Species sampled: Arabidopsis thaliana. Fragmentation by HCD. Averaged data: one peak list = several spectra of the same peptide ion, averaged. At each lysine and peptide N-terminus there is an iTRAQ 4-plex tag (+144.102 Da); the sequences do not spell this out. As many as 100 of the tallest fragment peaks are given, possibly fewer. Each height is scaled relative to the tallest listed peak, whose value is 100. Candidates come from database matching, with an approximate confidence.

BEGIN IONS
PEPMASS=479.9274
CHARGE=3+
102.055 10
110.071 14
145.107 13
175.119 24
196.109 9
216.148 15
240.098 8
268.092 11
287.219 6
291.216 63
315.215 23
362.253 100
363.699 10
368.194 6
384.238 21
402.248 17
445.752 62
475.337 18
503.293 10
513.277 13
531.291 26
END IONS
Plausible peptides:
1. AVSETSDELAK, confident
Matched intensity: 70%
Order not shown by the fragments: T5-E8
Peak labels: E immonium at 102.055; tag ion at 145.107; b1 at 216.148; a2 at 287.219; y1 at 291.216; b2 at 315.215; y2 at 362.253; b3-H2O at 384.238; b3 at 402.248; y3 at 475.337; a4 at 503.293; b4-H2O at 513.277; b4 at 531.291